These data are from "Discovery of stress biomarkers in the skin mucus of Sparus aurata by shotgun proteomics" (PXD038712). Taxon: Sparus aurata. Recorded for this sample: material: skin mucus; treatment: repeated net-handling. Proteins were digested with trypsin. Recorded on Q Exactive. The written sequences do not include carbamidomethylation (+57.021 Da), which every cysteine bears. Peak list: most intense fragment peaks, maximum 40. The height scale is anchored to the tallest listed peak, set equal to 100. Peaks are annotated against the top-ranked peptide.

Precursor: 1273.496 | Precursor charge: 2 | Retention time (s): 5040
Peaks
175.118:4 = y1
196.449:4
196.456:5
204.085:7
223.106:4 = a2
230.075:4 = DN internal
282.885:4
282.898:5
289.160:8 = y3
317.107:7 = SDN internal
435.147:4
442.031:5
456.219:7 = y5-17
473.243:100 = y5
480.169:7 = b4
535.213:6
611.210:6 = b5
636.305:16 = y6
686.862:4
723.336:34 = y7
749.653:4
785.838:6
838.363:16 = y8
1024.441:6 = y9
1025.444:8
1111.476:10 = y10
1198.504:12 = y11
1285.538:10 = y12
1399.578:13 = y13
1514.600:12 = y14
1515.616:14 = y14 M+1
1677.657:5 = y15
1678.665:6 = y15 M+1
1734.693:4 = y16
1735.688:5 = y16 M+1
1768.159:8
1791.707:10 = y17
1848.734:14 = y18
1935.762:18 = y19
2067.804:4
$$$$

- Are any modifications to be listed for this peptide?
  No modification to report.

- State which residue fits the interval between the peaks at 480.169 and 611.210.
  A residue mass of 131.040, that of methionine (M), matches the observed gap of 131.041.

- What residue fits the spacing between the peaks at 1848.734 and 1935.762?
  The match is serine (S): gap 87.028, residue mass 87.032.

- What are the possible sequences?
  YSDNMSGGGYDNSSSWDSYPSGGR
Confidence in the match: very strong

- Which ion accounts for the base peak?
  m/z 473.243 is assigned as y5, that is, the last 5 residues (PSGGR), charge 1+.

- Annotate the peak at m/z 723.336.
  That peak, m/z 723.336, is y7: the last 7 residues (SYPSGGR), charge 1+.

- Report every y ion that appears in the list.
  y1, y3, y5, y6, y7, y8, y9, y10, y11, y12, y13, y14, y15, y16, y17, y18 and y19.

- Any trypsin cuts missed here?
  None were missed.